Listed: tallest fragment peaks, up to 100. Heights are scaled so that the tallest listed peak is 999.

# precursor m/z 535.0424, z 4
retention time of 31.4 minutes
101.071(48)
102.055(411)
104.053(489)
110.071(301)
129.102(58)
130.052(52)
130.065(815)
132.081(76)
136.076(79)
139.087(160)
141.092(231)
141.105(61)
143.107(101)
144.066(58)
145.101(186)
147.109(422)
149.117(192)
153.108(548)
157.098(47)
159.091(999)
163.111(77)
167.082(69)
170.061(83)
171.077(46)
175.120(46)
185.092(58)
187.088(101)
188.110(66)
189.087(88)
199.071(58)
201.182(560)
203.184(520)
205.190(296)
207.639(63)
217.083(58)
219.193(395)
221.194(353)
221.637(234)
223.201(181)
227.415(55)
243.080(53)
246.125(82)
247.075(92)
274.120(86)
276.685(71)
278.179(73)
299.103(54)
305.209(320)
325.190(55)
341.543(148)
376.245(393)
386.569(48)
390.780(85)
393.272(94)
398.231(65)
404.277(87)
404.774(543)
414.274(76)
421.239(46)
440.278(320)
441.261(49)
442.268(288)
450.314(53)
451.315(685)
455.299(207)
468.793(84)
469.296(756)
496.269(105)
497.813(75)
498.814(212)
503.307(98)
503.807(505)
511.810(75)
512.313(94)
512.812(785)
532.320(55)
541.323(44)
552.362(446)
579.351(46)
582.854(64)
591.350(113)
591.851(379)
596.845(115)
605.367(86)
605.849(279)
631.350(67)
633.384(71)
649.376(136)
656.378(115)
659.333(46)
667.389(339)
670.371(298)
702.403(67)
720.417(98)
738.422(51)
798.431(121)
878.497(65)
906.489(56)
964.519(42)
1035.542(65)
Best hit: [+304.2054]-AK[+304.2054]ESWEMDTK[+304.2054] (prob. 90%)
Precursor error: -11.6 ppm; Bond coverage: 9 of 9; From protein: peptidylprolyl isomerase (FKBP5, A0A8C2PHW5); Precursor neutral mass: 2136.140 Da; Order not shown by the fragments: none
Matched peaks:
| m/z | ion |
|---|---|
| 159.091 | imm W |
| 512.812 | b4 2+ |
| 469.296 | b3 2+ |
| 451.315 | y1 |
| 404.774 | b2 2+ |
| 503.807 | b4-H2O 2+ |
| 104.053 | imm M |
| 552.362 | y2 |
| 102.055 | imm E |
| 376.245 | b1 |
| 667.389 | y3 |
| 305.209 | whole tag |
| 670.371 | b6 2+ |
| 605.849 | b5 2+ |
| 649.376 | y3-H2O |
| 798.431 | y4 |
| 596.845 | b5-H2O 2+ |
| 276.685 | y2 2+ |
| 325.190 | y3-H2O 2+ |

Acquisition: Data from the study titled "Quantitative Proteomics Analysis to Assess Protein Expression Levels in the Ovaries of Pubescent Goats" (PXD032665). Species of origin: Capra hircus. Recorded for this sample: strain: Anhui white goat; material: ovary; itraq mix: prepubertal and pubertal ovaries. Protease used: trypsin. The experiment used Q Exactive HF as its mass spectrometer.